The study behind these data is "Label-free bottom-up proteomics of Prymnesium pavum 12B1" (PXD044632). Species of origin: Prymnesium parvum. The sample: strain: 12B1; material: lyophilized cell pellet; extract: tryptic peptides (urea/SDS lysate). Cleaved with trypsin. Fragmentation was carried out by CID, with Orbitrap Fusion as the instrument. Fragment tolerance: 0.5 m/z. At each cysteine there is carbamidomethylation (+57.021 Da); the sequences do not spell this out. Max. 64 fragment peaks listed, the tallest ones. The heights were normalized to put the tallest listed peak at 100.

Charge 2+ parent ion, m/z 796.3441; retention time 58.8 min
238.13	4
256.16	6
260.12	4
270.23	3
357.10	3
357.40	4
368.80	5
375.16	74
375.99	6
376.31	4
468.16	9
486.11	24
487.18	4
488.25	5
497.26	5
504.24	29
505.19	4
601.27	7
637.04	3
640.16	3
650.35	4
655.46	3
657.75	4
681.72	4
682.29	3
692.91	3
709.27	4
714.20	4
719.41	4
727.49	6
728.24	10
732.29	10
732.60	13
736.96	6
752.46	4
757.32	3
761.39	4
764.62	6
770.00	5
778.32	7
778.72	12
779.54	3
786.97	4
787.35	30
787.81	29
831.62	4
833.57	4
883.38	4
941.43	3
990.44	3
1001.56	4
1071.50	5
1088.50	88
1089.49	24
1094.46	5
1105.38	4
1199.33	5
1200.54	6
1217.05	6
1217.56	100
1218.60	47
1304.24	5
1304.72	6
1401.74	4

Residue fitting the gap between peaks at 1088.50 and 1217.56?
That is a gap of 129.06, so it matches glutamate (E) (residue mass 129.04).

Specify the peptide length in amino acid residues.
The peptide has 16 residues.

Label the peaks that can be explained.
y5 at 488.25, y11 at 1088.50, y12 at 1217.56, b5 at 504.24, b6 at 601.27, b7 at 761.39, b10 at 990.44, y8-NH3 at 757.32, y11-NH3 at 1071.50, b3-H2O at 270.23, b5-H2O at 486.11, y4 or b4 at 375.16, prec-H2O²⁺ at 787.35, b5-H2O M+1 at 487.18, b5 M+1 at 505.19, y11 M+1 at 1089.49, y12 M+1 at 1218.60

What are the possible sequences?
STVSEPCGGDNIPSAT [firm, 99%]

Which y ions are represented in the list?
y5, y11 and y12.

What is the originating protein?
ABC transporter domain-containing protein (AB1Y20_007503, A0AB34IXV1), residues 1669 to 1684.

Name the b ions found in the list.
b5, b6, b7 and b10.